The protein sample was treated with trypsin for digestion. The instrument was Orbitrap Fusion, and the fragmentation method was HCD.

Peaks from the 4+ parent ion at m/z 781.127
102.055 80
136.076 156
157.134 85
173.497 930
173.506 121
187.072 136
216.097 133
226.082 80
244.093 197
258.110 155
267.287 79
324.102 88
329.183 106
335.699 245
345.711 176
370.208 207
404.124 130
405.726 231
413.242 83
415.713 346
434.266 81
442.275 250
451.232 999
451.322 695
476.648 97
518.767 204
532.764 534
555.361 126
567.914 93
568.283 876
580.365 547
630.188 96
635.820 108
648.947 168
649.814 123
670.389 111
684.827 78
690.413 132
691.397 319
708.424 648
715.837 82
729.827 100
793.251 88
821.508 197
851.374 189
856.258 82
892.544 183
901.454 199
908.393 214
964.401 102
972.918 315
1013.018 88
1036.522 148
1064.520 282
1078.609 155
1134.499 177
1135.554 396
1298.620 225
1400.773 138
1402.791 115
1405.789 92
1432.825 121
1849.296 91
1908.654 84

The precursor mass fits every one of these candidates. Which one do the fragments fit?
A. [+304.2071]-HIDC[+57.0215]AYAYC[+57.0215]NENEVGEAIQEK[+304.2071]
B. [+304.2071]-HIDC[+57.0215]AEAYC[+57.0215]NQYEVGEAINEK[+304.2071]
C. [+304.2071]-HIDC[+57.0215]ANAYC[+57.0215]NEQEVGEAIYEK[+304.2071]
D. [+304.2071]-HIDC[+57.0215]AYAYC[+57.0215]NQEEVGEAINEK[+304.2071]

Option A. How many b and y ions match? 23 for A, 9 for B, 9 for C and 16 for D.

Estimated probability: 99%
What each peak is: 451.232 b5(2+) | 568.283 b7(2+) | 451.322 y1 | 708.424 y3 | 580.365 y2 | 532.764 b6(2+) | 1135.554 b7 | 415.713 b4(2+) | 691.397 y3-NH3 | 972.918 b13(2+) | 1064.520 b6 | 442.275 b1 | 335.699 b3(2+) | 1298.620 b8 | 908.393 b12(2+) | 901.454 b5 | 244.093 internal NE | 821.508 y4 | 851.374 b11(2+) | 892.544 y5 | 345.711 y3-H2O(2+) | 136.076 Y immonium | 1078.609 y7 | 258.110 internal QE | 1036.522 a6 | 187.072 internal GE | 216.097 internal NE-CO | 690.413 y3-H2O | 404.124 internal C[+57.0215]NE | 555.361 b2 | 649.814 b8(2+) | 670.389 b3 | 964.401 b13-NH3(2+) | 729.827 b9(2+) | 324.102 internal YC[+57.0215] | 102.055 E immonium | 226.082 internal NE-H2O